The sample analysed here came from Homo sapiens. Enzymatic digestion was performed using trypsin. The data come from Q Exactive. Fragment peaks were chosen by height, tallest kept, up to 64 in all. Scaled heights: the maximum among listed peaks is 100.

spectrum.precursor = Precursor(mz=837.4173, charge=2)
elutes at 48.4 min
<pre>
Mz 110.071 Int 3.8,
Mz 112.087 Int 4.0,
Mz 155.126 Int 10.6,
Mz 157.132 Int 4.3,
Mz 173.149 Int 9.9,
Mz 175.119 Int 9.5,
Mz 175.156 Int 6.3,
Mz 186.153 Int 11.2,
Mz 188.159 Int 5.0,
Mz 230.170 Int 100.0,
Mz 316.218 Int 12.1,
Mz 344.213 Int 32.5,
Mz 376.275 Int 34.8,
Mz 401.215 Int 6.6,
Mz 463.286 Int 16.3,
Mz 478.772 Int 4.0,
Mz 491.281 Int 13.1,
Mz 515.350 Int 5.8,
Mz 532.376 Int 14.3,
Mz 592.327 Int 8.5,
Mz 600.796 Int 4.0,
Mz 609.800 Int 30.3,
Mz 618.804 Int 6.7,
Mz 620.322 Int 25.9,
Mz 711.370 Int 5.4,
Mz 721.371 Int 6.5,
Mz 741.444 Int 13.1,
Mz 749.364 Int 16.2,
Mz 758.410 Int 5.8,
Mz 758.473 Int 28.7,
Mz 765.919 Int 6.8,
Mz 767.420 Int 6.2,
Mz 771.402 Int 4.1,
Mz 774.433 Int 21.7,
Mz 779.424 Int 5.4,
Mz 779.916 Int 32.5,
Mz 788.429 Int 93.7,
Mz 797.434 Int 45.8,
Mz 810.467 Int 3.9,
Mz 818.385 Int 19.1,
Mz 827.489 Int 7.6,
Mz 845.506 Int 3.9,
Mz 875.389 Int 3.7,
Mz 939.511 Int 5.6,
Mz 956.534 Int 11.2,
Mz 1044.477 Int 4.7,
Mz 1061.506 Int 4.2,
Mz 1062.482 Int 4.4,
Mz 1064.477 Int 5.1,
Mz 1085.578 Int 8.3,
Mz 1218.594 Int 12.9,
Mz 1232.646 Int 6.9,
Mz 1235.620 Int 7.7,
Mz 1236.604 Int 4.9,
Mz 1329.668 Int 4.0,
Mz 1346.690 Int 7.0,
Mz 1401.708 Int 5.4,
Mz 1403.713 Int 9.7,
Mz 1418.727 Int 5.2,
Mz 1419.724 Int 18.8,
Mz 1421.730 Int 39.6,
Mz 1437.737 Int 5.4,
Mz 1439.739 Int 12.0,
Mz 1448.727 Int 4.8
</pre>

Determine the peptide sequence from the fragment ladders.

The 2+ precursor at m/z 837.4173 corresponds to a neutral mass of 1672.820 Da.

The y ions, taken from the C-terminus, build up from water plus a proton (19.018):
y1 376.275: +357.257 = K(+229.16)
y2 532.376: +156.101 = R
y4 758.473: +226.097 = a mass that would fit E + P
Last y ion to whole peptide (MH+): 915.35 = a gap, not read here

b series | from N-terminus | start H+ (1.007):
b1 344.213: +343.206 = N with the terminal +229.16
b2 491.281: +147.068 = F
b3 620.322: +129.041 = E
b4 749.364: +129.042 = E

b 749.364 plus y 758.473 differs from the neutral mass plus two protons by 167.00 = S(+79.97)

The steps fix [TMT6plex]-NFEES[Phospho]<gap 226.097>RK[TMT6plex], where a mass stands for residues that they leave open.

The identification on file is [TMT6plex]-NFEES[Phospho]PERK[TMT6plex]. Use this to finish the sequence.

PE weighs 226.095, for the gap of 226.097.
Whole peptide: calculated 1672.823 Da, measured 1672.820.

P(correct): 0.99
Labelled peaks: 112.09 -> imm R-NH3, 230.17 -> cleaved tag, 316.22 -> a1, 344.21 -> b1, 376.28 -> y1, 463.29 -> a2, 478.77 -> y6-H3PO4++, 491.28 -> b2, 515.35 -> y2-NH3, 532.38 -> y2, 592.33 -> a3, 600.80 -> b8-H3PO4++, 620.32 -> b3, 721.37 -> a4, 741.44 -> y4-NH3, 749.36 -> b4, 758.47 -> y4, 788.43 -> precursor-H3PO4++, 818.39 -> b5-H3PO4, 827.49 -> y5-H3PO4, 956.53 -> y6-H3PO4, 1044.48 -> b7-H3PO4, 1085.58 -> y7-H3PO4, 1232.65 -> y8-H3PO4